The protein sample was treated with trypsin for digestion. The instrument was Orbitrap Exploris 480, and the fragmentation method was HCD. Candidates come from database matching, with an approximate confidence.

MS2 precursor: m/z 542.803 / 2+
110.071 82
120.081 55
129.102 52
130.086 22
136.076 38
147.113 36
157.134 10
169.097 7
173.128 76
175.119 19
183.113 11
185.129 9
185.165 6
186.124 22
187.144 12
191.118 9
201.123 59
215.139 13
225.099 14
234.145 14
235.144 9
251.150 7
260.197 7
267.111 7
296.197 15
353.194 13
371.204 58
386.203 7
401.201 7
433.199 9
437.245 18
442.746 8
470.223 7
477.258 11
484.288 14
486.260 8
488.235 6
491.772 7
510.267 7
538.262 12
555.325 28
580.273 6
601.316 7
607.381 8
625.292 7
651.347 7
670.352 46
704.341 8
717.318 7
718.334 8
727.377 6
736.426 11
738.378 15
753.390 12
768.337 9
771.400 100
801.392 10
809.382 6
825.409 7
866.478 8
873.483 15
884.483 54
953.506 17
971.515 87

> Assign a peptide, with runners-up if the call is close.
- ISLTDAIHSK (confident, 99%)

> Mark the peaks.
110.07: imm. H; 129.10: y(1)-H2O; 130.09: y(1)-NH3; 147.11: y(1); 157.13: internal AI-CO; 173.13: a(2); 183.11: b(2)-H2O; 185.13: internal AI; 187.14: internal LT-CO; 201.12: b(2); 215.14: internal LT; 225.10: internal HS; 234.15: y(2); 251.15: internal IH; 296.20: b(3)-H2O; 353.19: y(3)-H2O; 371.20: y(3); 386.20: y(7)^2+; 401.20: internal LTDA; 442.75: y(8)^2+; 477.26: y(9)-H2O^2+; 484.29: y(4); 486.26: y(9)^2+; 555.33: y(5); 601.32: b(6); 670.35: y(6); 753.39: y(7)-H2O; 771.40: y(7); 866.48: y(8)-H2O; 884.48: y(8); 953.51: y(9)-H2O; 971.52: y(9)

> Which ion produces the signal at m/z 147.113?
m/z 147.113 corresponds to y(1), i.e. the last residue (K), charge 1+.